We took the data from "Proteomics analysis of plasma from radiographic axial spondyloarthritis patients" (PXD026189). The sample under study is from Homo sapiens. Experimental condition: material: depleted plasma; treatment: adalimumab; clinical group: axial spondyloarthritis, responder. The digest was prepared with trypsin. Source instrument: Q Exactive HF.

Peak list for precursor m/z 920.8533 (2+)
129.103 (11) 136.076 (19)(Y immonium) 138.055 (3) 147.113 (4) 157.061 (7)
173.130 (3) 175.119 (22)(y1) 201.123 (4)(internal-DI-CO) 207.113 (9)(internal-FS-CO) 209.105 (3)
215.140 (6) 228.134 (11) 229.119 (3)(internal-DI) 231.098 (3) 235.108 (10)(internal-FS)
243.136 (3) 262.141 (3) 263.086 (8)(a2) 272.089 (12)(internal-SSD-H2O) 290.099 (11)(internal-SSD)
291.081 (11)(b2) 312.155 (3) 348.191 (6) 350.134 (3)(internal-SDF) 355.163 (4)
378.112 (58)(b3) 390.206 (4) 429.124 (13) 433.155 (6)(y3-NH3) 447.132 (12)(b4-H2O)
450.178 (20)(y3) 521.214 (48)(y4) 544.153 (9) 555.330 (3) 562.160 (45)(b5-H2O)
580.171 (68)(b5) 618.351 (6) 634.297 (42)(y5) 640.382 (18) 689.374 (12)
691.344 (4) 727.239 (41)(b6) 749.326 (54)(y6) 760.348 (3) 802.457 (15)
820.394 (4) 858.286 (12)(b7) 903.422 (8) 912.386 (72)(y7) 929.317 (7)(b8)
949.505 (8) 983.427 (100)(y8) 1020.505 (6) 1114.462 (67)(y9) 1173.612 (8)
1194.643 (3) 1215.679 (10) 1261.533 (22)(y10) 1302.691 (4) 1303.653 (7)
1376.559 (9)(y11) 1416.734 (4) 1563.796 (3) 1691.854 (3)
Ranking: {"C[+39.9949]FSSDFMAYDIAC[+57.0215]DR": "favoured"}
Measured neutral mass: 1839.692 Da